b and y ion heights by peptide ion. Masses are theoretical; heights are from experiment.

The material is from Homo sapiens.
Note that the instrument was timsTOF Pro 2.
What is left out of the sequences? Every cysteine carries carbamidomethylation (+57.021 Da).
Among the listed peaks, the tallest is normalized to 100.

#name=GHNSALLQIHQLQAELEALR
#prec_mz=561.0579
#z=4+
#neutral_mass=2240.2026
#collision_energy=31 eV
            m/z  Intensität [%]       Zuordnung
        359.240              85              y3
        467.200              45              b5
        488.283              34              y4
        580.284              58              b6
        600.318              59           b11++
        601.367              42              y5
        656.860             100           b12++
        730.409              30              y6
        756.408              47           b14++
        801.446              40              y7
        821.426              47              b8
       1042.589              36              y9
//

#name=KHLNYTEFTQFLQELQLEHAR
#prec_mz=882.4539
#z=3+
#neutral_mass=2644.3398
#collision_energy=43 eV
            m/z  Intensität [%]       Zuordnung
        247.148              17            b4++
        266.161              87              b2
        379.245              64              b3
        383.215              45              y3
        498.267              52            y8++
        512.258              62              y4
        567.783              52            b9++
        625.342              44              y5
        631.812              72           b10++
        692.373               6           y11++
        705.346              52           b11++
        753.400              62              y6
        756.402              62           y12++
        757.399              19              b6
        806.926              48           y13++
        825.917               7           b13++
        866.484              15              y7
        886.442              72              b7
        890.439             100           b14++
        995.505              15           y16++
        995.527              32              y8
       1033.510              47              b8
       1077.037              58           y17++
       1123.585              44              y9
       1132.073              52           b18++
       1134.558              38              b9
       1190.600              30           y19++
       1236.670              27             y10
       1262.616              61             b10
       1383.738              42             y11
       1409.685              19             b11
//

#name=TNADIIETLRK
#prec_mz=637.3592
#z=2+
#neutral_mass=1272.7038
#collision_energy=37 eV
            m/z  Intensität [%]       Zuordnung
        303.214              37              y2
        402.162               6              b4
        416.298              49              y3
        517.346              66              y4
        646.388              55              y5
        759.472             100              y6
        872.556              26              y7
        987.583              37              y8
       1058.620              52              y9
//

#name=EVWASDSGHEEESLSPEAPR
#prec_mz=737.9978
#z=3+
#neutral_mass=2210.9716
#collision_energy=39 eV
            m/z  Intensität [%]       Zuordnung
        415.198              15              b3
        472.251              42              y4
        486.235              41              b4
        569.304             100              y5
        573.267               9              b5
        656.336              25              y6
        690.823              51           y12++
        769.420              11              y7
        820.363              30           y15++
        856.452              34              y8
        863.879              28           y16++
        899.398              35           y17++
        985.495               9              y9
        992.438              29           y18++
//

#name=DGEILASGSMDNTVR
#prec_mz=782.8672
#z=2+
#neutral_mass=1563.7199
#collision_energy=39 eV
            m/z  Intensität [%]       Zuordnung
        415.182              45              b4
        489.278              69              y4
        528.266              76              b5
        599.304              42              b6
        735.345              61              y6
        822.377              65              y7
        879.399              48              y8
        966.431              16              y9
       1037.468             100             y10
       1150.552              71             y11
       1263.636              10             y12
//

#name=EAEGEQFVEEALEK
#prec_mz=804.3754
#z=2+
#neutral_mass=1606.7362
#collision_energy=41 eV
            m/z  Intensität [%]       Zuordnung
        330.130               9              b3
        387.151              76              b4
        389.239              58              y3
        460.277              84              y4
        516.194              21              b5
        589.319              45              y5
        644.252              31              b6
        718.362             100              y6
        791.321              47              b7
        817.430              90              y7
        890.389              71              b8
        964.499              96              y8
       1019.432              63              b9
       1092.557              54              y9
       1148.474              20             b10
       1219.511               8             b11
       1221.600              55             y10
       1278.621              19             y11
       1407.664              22             y12
//

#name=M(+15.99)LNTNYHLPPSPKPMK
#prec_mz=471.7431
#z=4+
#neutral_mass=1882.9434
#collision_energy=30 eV
            m/z  Intensität [%]       Zuordnung
        300.681              84            y5++
        375.206              43              y3
        392.723              89            y7++
        445.695              58            b7++
        476.217              50              b4
        503.301              57              y4
        590.260              63              b5
        599.290              60           b10++
        600.354             100              y5
        687.386              40              y6
        753.324              51              b6
        784.439              63              y7
        812.419              61           y14++
        881.491              73              y8
//

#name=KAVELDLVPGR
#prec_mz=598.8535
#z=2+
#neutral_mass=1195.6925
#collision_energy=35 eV
            m/z  Intensität [%]       Zuordnung
        299.208              57              b3
        329.193              42              y3
        428.250              14              b4
        428.262              42              y4
        541.334              89              b5
        541.346              45              y5
        656.361              74              b6
        656.373              34              y6
        769.445              33              b7
        769.457             100              y7
        868.514              47              b8
        898.499              28              y8
        997.568              22              y9
       1068.605              45             y10
//

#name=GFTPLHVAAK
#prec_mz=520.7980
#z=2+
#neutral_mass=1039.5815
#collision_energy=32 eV
            m/z  Intensität [%]       Zuordnung
        306.145              48              b3
        388.255              39              y4
        525.314              60              y5
        638.398              84              y6
        735.451             100              y7
        752.409              62              b7
        823.446              44              b8
        836.499              58              y8
        894.483              30              b9
//

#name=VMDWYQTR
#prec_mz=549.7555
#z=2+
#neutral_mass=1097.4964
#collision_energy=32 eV
            m/z  Intensität [%]       Zuordnung
        346.143              70              b3
        404.225              86              y3
        532.222             100              b4
        567.289              99              y4
        753.368              85              y5
        868.395              88              y6
        999.435              10              y7
//

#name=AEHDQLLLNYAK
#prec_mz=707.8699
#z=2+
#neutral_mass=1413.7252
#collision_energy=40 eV
            m/z  Intensität [%]       Zuordnung
        338.146              42              b3
        453.173              31              b4
        495.256              59              y4
        581.231              13              b5
        608.340              42              y5
        694.315              89              b6
        721.424              36              y6
        807.400             100              b7
        834.508              29              y7
        920.484              37              b8
        962.567              44              y8
       1034.526              15              b9
       1077.594              43              y9
       1197.590              35             b10
       1214.653              35             y10
       1268.627              33             b11
//

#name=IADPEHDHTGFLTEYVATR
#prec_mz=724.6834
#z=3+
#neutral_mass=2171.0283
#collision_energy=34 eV
            m/z  Intensität [%]       Zuordnung
        300.155             100              b3
        347.204              45              y3
        446.272              46              y4
        458.201              61            b8++
        508.725              61            b9++
        537.236              78           b10++
        609.336              36              y5
        610.770              50           b11++
        663.310              66              b6
        667.312              93           b12++
        697.857              64           y12++
        717.836              40           b13++
        738.378               8              y6
        778.337              39              b7
        782.357              33           b14++
        823.900              44           y14++
        839.426              76              y7
        863.889              31           b15++
        936.947              68           y16++
        952.510              28              y8
        994.461              58           y17++
        999.466              54           b18++
       1029.979              79           y18++
       1099.578              48              y9
       1156.600              31             y10
       1257.647              41             y11
       1434.665              23             b13
//

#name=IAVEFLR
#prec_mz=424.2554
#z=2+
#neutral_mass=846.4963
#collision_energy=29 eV
            m/z  Intensität [%]       Zuordnung
        413.239              26              b4
        435.271              35              y3
        564.314              36              y4
        663.382             100              y5
        734.420              71              y6
//